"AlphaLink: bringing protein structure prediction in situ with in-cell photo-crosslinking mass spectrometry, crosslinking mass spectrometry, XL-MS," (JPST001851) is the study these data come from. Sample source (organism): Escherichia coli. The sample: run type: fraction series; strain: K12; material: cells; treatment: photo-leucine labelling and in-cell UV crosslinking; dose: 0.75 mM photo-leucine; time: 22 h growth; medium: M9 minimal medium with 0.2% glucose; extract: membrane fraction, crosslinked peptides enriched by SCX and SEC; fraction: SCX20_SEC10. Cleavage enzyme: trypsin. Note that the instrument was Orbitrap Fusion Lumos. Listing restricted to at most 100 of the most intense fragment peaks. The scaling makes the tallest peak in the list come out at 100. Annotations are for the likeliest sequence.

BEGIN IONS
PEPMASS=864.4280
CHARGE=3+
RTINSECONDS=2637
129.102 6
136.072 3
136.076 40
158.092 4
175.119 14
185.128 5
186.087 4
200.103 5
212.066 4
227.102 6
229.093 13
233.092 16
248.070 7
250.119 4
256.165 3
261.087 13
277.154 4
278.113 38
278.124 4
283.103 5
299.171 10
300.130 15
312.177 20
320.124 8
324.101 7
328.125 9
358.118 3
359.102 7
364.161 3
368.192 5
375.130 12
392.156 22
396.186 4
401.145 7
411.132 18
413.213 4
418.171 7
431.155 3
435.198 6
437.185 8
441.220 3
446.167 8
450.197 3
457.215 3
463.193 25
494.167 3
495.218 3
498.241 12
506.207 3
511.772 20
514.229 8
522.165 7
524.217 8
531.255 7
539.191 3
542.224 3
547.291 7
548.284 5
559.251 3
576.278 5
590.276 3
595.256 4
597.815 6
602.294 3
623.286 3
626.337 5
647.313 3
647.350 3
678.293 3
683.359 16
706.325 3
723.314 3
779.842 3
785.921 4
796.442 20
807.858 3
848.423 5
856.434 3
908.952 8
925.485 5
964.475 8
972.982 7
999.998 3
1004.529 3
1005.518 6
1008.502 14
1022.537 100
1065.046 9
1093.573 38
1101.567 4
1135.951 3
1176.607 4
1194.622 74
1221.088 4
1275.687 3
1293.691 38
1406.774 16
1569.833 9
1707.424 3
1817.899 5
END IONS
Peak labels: y(9) (1022.54) | y(11) (1194.62) | imm Y (136.08) | y(10) (1093.57) | y(12) (1293.69) | b(2) (278.11) | b(4) (463.19) | b(3) (392.16) | y(9) 2+ (511.77) | y(2) (312.18) | y(7) (796.44) | int SC(cam)Y (411.13) | y(13) (1406.77) | y(6) (683.36) | int NNA (300.13) | y(18) 2+ (1008.50) | y(1) (175.12) | int NN (229.09) | b(2)-NH3 (261.09) | b(3)-NH3 (375.13) | y(4) (498.24) | int NAL (299.17) | y(14) (1569.83) | y(19) 2+ (1065.05) | y(16) 2+ (908.95) | b(4)-NH3 (446.17) | y(17)-NH3 2+ (964.48) | int SC(cam)YL (524.22) | int C(cam)YL (437.19) | y(10) 2+ (547.29) | int C(cam)Y (324.10) | y(17) 2+ (972.98) | int SC(cam) (248.07) | y(11) 2+ (597.82) | int PE (227.10) | y(9)-NH3 (1005.52) | a(4) (435.20) | b(5) (576.28) | int AQ (200.10) | int AL (185.13) | y(5) (626.34) | y(8) (925.49) | a(5) (548.28) | y(1)-NH3 (158.09) | y(11)-H2O (1176.61) | a(2) (250.12) | int NNAL (413.21) | int YL (277.15) | int NA (186.09) | b(5)-NH3 (559.25) | int QSC(cam)Y (539.19) | y(12) 2+ (647.35) | a(3) (364.16) | y(9)-H2O (1004.53) | b(6) (647.31) | int ALA (256.17) | y(15)-H2O 2+ (856.43) | y(12)-H2O (1275.69) | y(3) (441.22)
Proposed peptide: YNNALAQSC(cam)YLVTAPELGKGEHR [almost certain]
Elemental formula: C112H175N33O36S
Calculated mass: 2590.2598 Da
Explained intensity: 81%
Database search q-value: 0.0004
Protein match: Ion-translocating oxidoreductase complex subunit G (rsxG, P58345)
Residues: 55-77